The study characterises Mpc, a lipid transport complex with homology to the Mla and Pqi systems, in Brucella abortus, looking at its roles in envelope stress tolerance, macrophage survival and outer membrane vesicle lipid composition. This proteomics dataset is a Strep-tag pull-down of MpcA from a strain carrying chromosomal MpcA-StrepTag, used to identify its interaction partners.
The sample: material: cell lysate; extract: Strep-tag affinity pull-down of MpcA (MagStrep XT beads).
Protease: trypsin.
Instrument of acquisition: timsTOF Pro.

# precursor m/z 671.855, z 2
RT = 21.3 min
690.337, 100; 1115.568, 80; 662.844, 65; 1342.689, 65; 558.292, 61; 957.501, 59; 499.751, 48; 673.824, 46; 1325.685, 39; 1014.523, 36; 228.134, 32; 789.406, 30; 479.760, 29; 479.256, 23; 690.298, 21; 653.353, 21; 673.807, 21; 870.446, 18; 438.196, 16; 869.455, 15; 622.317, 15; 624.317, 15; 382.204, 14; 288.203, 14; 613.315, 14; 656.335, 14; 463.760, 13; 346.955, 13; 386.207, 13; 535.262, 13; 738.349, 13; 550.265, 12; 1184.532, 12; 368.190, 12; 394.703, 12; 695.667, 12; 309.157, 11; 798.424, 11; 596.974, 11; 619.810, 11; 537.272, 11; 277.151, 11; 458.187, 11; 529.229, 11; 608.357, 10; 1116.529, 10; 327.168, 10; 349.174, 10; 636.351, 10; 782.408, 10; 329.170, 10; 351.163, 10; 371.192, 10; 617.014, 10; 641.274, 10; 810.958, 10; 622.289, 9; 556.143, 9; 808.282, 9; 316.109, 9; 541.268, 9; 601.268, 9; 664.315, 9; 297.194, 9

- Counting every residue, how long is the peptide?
  Number of residues: 13.

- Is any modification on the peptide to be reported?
  Yes, it is modified: deamidation on N8.

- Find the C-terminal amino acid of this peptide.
  Arginine, written R.

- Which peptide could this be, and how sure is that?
  1. VQTGPAVN(+0.98)GTELR, fairly confident

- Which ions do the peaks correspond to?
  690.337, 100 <y6>; 1115.568, 80 <y11>; 662.844, 65 <precursor-H2O++>; 1342.689, 65 <precursor>; 558.292, 61 <y11++>; 957.501, 59 <y9>; 499.751, 48 <?>; 673.824, 46 <?>; 1325.685, 39 <?>; 1014.523, 36 <y10>; 228.134, 32 <b2>; 789.406, 30 <y7>; 479.760, 29 <?>; 479.256, 23 <y9++>; 690.298, 21 <?>; 653.353, 21 <b7>; 673.807, 21 <?>; 870.446, 18 <?>; 438.196, 16 <?>; 869.455, 15 <?>; 622.317, 15 <y12++>; 624.317, 15 <?>; 382.204, 14 <?>; 288.203, 14 <y2>; 613.315, 14 <y12-H2O++>; 656.335, 14 <?>; 463.760, 13 <?>; 346.955, 13 <?>; 386.207, 13 <b4>; 535.262, 13 <?>; 738.349, 13 <?>; 550.265, 12 <?>; 1184.532, 12 <?>; 368.190, 12 <b4-H2O>; 394.703, 12 <?>; 695.667, 12 <?>; 309.157, 11 <?>; 798.424, 11 <?>; 596.974, 11 <?>; 619.810, 11 <?>; 537.272, 11 <b6-NH3>; 277.151, 11 <?>; 458.187, 11 <?>; 529.229, 11 <?>; 608.357, 10 <?>; 1116.529, 10 <?>; 327.168, 10 <internal TGPA>; 349.174, 10 <?>; 636.351, 10 <?>; 782.408, 10 <?>; 329.170, 10 <?>; 351.163, 10 <?>; 371.192, 10 <?>; 617.014, 10 <?>; 641.274, 10 <?>; 810.958, 10 <?>; 622.289, 9 <?>; 556.143, 9 <?>; 808.282, 9 <?>; 316.109, 9 <?>; 541.268, 9 <?>; 601.268, 9 <?>; 664.315, 9 <?>; 297.194, 9 <?>

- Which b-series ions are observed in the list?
  b2, b4 and b7.

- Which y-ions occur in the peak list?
  y2, y6, y7, y9, y10, y11 and y12.

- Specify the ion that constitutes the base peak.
  Identity of m/z 690.337: y6 - the last 6 residues (NGTELR), charge 1+.

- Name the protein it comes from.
  DUF2291 domain-containing protein (BruAb2_0370, Q578Y3), residues 136 to 148.